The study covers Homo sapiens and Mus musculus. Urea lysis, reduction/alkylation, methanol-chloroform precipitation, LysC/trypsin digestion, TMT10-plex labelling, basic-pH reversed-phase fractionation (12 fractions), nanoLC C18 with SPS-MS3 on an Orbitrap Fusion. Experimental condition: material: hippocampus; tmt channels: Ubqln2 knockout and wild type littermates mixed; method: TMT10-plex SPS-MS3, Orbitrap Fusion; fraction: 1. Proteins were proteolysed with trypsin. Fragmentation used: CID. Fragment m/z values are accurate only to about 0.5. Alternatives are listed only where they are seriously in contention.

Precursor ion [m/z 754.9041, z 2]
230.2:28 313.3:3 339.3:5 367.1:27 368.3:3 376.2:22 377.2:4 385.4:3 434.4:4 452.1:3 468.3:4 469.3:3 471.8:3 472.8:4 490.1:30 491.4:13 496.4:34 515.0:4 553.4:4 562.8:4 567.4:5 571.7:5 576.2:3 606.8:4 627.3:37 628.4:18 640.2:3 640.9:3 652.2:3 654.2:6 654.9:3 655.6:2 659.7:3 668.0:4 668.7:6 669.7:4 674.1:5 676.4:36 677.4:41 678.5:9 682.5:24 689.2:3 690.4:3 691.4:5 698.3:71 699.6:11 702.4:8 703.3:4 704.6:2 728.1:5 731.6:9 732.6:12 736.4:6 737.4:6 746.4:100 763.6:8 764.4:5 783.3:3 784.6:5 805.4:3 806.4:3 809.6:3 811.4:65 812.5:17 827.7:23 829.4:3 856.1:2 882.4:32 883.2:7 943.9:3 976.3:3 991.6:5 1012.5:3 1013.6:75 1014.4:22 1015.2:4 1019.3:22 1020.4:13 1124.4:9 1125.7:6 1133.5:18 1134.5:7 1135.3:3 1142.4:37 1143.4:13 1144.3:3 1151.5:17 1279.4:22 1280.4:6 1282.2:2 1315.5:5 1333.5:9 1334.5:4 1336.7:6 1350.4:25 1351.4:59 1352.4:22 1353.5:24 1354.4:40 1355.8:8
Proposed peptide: [+229.1629]-HEWEAHNK[+229.1629] - 0.99
PTMs: a TMT 6/10/11-plex tag on the N-terminus and a TMT 6/10/11-plex tag on K8
Chemical formula: C62[13C]8H103N17[15N]2O18
Theoretical neutral mass: 1507.7938 Da
Error: -0.1 ppm
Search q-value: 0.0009
Precursor neutral mass: 1507.794 Da
Order taken from the database: none
Peak labels:
y6+: 1013.6
y4+: 698.3
b4+: 811.4
y7+: 1142.4
y3+: 627.3
b2+: 496.4
b5+: 882.4
y2+: 490.1
b1+: 367.1
b3+: 682.5
y6+ M+1: 1014.4
y1+: 376.2
b6+: 1019.3
y3+ M+1: 628.4
b7+: 1133.5
b4+ M+1: 812.5
b6+ M+1: 1020.4
y7+ M+1: 1143.4
y7-H2O+: 1124.4
b7+ M+1: 1134.5
a3+: 654.2
a1+: 339.3
a2+: 468.3
y1+ M+1: 377.2
b1+ M+1: 368.3